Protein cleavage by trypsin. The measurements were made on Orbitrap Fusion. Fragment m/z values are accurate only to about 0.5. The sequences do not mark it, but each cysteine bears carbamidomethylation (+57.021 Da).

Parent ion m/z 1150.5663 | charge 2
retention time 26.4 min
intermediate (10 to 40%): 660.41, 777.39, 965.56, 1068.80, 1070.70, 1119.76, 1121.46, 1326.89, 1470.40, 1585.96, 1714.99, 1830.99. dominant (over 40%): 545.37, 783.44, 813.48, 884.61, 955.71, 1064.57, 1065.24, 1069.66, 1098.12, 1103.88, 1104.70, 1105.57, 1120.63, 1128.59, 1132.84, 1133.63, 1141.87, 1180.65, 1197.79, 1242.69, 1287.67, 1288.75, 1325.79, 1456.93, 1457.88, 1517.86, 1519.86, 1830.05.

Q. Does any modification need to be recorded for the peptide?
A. No modifications to list.

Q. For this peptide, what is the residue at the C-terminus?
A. K (lysine).

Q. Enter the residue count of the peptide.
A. The peptide has 21 residues.

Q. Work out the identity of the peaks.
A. 813.48 = y7 | 884.61 = y8 | 955.71 = y9 | 1069.66 = y10 | 1197.79 = y11 | 1325.79 = y12 | 1456.93 = y13 | 1585.96 = y14 | 1714.99 = y15 | 1830.05 = y16 | 1064.57 = y19++ | 1141.87 = prec-H2O++ | 1070.70 = y10 13C | 1326.89 = y12 13C | 1457.88 = y13 13C | 1830.99 = y16 13C

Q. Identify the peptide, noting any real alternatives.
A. TAAQVDEEMQQNAATHTLTLK
ID confidence: 99%
Other possibilities: nothing close

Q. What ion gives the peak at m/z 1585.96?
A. The peak at m/z 1585.96 is y14: the last 14 residues (EMQQNAATHTLTLK), charge 1+.